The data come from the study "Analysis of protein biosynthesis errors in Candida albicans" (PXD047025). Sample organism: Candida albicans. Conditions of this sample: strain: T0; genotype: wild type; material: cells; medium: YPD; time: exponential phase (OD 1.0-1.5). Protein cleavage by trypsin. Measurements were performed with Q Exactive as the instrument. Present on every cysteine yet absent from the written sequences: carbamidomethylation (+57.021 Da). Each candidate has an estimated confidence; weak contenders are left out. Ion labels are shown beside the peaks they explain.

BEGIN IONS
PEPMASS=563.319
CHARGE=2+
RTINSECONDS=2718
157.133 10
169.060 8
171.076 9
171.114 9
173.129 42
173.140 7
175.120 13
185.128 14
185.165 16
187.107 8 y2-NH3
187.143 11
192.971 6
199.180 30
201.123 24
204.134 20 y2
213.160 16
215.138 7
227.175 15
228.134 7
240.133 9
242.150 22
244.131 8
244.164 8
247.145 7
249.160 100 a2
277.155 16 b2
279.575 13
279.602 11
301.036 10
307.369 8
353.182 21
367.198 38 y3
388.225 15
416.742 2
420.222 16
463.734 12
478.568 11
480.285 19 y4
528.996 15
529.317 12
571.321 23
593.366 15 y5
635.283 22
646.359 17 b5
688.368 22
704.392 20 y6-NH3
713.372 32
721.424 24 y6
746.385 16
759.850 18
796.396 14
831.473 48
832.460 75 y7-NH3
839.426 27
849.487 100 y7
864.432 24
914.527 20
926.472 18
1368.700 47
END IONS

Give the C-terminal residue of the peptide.
K, that is, lysine.

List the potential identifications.
YIQQLLYGK, probability 0.99

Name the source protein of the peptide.
Proteasome subunit beta (PRE7, A0A1D8PLK1), residues 115 to 123.

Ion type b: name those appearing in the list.
b2 and b5.

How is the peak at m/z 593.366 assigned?
That peak, m/z 593.366, is y5: the last 5 residues (LLYGK), charge 1+.